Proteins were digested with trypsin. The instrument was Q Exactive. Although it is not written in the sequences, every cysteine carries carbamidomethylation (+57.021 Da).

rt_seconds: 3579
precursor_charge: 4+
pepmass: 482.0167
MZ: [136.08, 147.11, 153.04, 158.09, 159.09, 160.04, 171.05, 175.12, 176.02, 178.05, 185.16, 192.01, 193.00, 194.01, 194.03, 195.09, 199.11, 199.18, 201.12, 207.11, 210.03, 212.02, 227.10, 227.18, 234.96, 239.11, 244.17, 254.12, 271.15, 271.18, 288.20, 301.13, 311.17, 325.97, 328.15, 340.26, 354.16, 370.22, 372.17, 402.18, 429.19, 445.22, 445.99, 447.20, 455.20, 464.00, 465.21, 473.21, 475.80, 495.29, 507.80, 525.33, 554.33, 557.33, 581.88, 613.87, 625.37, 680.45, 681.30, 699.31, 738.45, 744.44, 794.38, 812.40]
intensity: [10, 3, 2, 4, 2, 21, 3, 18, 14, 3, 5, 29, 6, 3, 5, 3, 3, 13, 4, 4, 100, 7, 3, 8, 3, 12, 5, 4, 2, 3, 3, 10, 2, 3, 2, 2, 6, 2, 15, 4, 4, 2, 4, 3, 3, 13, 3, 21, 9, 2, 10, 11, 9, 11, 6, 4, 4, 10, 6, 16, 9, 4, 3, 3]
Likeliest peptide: AYHTPEIVNRPM[Oxidation]LVLR, probability 0.99
Mods: oxidation on M12
Chemical formula: C86H141N25O23S
Calculated monoisotopic mass: 1924.0353 Da
Error: +1.2 ppm
Matched intensity: 37%
Bonds covered: 8 of 15
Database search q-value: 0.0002
Fragment matches:
473.21,b4
175.12,y1
699.31,b6
372.17,b3
525.33,y9-CH4SO^2
557.33,y9^2
507.80,y8^2
136.08,Y immonium
680.45,y6-CH4SO
475.80,y8-CH4SO^2
581.88,y10-CH4SO^2
681.30,b6-H2O
354.16,b3-H2O
207.11,a2
402.18,internal-YHT
744.44,y6
158.09,y1-NH3
613.87,y10^2
812.40,b7
288.20,y2
271.18,y2-NH3
794.38,b7-H2O
465.21,internal-HTPE
455.20,b4-H2O
445.22,a4
370.22,internal-VNR
328.15,internal-TPE